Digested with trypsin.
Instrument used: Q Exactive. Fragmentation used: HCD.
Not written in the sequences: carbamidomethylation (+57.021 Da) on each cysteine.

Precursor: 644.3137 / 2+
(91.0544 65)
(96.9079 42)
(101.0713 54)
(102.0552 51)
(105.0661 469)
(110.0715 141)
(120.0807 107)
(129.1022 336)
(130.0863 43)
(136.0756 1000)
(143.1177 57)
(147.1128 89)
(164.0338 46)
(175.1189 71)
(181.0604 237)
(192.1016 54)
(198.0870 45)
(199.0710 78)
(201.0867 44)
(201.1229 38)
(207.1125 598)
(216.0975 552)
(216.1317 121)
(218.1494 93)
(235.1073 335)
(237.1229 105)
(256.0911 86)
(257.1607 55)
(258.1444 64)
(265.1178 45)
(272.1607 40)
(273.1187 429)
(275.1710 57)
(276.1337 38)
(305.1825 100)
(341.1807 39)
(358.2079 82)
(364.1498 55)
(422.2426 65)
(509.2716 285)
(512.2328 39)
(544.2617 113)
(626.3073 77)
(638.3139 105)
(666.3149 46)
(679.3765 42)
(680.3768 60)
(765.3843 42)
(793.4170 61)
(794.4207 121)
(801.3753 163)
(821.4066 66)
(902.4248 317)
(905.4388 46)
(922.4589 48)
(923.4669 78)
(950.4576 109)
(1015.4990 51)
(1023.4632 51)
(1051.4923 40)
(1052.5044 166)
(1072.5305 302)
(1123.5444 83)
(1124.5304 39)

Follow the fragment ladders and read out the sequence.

The neutral mass of the precursor (m/z 644.3137, 2+) is 1286.613 Da.

Take water plus a proton (19.018) as the start and read the y series from the C-terminus:
y1 147.1128: +128.0950 = K
y2 275.1710: +128.0582 = Q
y3 422.2426: +147.0716 = F
y4 509.2716: +87.0290 = S
y5 638.3139: +129.0423 = E
y6 801.3753: +163.0614 = Y
y7 902.4248: +101.0495 = T
y9 1072.5305: +170.1057 = a gap, perhaps A + V, or G + L/I
What remains between the final y ion and the whole peptide (MH+)? 215.09 = a gap, perhaps N + T, or Q + S

b ions: N-terminus first, starting mass one proton (1.007):
b2 216.0975: +215.0902 = a gap, perhaps N + T, or Q + S
b3 273.1187: +57.0212 = G

Across the two ladders, b 273.1187 to the complement of y 902.4248: 113.08 = L/I

Result: <gap 215.0902>GLTYESFQK, incomplete where a mass is shown. Leu and Ile weigh the same, so both are written L.

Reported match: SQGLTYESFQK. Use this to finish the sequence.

215.0902 Da is SQ, whose residues add up to 215.091.
Whole peptide: calculated 1286.614 Da, measured 1286.613.

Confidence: 0.99
Fragment assignments: immonium Q (101.0713); immonium E (102.0552); immonium F (120.0807); y1-H2O (129.1022); y1-NH3 (130.0863); immonium Y (136.0756); y1 (147.1128); b2-H2O (198.0870); b2-NH3 (199.0710); int. SF-CO (207.1125); b2 (216.0975); int. SF (235.1073); int. TY-CO (237.1229); b3-NH3 (256.0911); y2-H2O (257.1607); y2-NH3 (258.1444); int. TY (265.1178); int. GLT (272.1607); b3 (273.1187); y2 (275.1710); int. FQ (276.1337); int. ESF (364.1498); y3 (422.2426); y4 (509.2716); y5 (638.3139); y6 (801.3753); y7 (902.4248); y9 (1072.5305)